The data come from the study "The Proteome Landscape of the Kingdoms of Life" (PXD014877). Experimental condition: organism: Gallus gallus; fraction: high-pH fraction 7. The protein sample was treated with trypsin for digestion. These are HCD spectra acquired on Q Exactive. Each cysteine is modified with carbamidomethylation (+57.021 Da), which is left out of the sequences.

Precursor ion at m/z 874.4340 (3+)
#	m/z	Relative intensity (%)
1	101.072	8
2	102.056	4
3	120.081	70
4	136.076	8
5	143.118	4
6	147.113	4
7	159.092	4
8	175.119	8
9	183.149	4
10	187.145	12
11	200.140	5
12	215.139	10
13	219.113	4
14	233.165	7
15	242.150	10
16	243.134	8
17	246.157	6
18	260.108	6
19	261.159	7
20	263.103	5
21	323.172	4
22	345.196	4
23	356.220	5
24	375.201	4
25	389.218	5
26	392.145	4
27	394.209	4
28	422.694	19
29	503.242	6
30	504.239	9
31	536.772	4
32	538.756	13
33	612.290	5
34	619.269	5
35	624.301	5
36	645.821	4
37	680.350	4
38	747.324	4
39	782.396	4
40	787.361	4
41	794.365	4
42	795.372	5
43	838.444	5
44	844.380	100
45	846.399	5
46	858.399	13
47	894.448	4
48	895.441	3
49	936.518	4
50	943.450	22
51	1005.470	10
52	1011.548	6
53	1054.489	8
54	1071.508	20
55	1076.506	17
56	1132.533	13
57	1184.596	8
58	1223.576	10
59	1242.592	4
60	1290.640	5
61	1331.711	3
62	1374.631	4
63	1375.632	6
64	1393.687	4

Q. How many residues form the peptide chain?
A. 23 residues long.

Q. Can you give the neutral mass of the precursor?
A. The m/z less the proton mass (1.00728), all multiplied by 3, is 2620.280 Da.

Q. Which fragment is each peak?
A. immonium Q (101.072), immonium E (102.056), immonium F (120.081), immonium Y (136.076), y1 (175.119), a2 (187.145), b2 (215.139), internal-AF (219.113), internal-FI-CO (233.165), internal-IQ (242.150), y2 (246.157), internal-FI (261.159), internal-PPQ (323.172), y3 (375.201), internal-FIQ (389.218), internal-PPQA (394.209), y7^2 (422.694), y4 (504.239), y5 (619.269), internal-PPQATE (624.301), y6 (747.324), y7 (844.380), y8 (943.450), y9-NH3 (1054.489), y9 (1071.508), y10 (1184.596), b12 (1290.640)

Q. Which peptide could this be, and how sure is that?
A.
* TLPPQATEYAFAFIQVPQDEEAR 99%